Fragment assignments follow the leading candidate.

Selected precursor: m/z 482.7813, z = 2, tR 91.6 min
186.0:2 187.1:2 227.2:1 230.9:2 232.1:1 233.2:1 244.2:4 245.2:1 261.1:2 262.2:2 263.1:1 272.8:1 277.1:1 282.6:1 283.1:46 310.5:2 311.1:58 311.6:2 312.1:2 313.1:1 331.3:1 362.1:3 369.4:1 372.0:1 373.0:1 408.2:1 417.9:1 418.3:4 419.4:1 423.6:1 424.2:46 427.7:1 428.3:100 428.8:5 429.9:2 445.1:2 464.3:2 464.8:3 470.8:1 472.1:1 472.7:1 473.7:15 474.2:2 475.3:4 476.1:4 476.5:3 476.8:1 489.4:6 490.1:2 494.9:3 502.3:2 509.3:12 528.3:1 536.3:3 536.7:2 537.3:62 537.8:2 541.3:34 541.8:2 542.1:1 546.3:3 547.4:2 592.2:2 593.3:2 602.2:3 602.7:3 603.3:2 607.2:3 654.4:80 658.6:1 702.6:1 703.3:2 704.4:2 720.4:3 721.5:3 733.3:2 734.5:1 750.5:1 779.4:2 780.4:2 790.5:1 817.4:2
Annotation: 428.3: y4 | 654.4: y6 | 537.3: b4 | 311.1: b2 | 283.1: a2 | 424.2: b3 | 541.3: y5 | 473.7: precursor-H2O(2+) | 509.3: a4 | 817.4: y7
Peptide: FYLLPVGR - 0.99
Modified residues: none | Calculated monoisotopic mass: 963.5542 Da | Error: -6.4 ppm | Bonds covered: 4 of 7 | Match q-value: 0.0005 | Source protein: Uncharacterized protein (AB1Y20_008446, A0AB34IQI5) | Order not fixed by the main ion series: P5-R8

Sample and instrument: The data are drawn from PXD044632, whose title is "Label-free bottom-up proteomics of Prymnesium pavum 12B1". The sample is from Prymnesium parvum. The sample: strain: 12B1; material: lyophilized cell pellet; extract: tryptic peptides (urea/SDS lysate). Protein cleavage by trypsin. Fragmentation was carried out by CID, with Orbitrap Fusion as the instrument. Fragments were measured at unit resolution, so match them within 0.5 m/z.